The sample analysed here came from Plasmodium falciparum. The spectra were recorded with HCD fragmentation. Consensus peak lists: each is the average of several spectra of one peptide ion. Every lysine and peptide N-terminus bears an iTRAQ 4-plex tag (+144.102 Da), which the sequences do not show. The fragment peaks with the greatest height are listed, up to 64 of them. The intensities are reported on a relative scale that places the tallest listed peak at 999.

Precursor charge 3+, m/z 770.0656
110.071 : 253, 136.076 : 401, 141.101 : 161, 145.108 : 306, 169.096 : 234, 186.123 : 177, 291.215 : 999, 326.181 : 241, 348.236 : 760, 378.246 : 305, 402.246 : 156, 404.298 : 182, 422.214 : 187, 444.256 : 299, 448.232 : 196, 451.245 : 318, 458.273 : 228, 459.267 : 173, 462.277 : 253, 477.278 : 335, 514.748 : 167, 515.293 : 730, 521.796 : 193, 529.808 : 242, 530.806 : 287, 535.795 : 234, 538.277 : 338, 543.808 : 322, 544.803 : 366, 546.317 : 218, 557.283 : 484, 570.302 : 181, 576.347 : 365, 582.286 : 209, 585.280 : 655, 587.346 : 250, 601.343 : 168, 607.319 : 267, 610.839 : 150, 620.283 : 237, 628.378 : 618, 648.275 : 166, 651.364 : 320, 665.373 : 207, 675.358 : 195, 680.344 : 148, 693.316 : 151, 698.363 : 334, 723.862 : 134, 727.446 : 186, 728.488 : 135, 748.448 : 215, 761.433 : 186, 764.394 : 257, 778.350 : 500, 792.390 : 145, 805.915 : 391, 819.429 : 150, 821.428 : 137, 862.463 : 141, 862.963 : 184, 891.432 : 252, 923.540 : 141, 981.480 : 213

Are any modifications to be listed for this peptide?
No reportable modification.

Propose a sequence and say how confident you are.
* YNYIFNEEKNEVEGK (secure)

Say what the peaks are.
291.215: y1+
348.236: y2+
477.278: y3+
576.347: y4+
819.429: y6+
546.317: y7++
610.839: y8++
675.358: y9++
805.915: y11++
862.463: y12++
422.214: b2+
585.280: b3+
698.363: b4+
459.267: y3-H2O+
723.862: y10-NH3++
680.344: b4-H2O+
557.283: a3+
764.394: parent-NH3+++
136.076: imm Y
145.108: tag ion
862.963: y12++ isotope

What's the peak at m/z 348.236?
The signal at m/z 348.236 is annotated y2+: the last 2 residues (GK), charge 1+.

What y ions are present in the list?
y1, y2, y3, y4, y6, y7, y8, y9, y11 and y12.

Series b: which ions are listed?
b2, b3 and b4.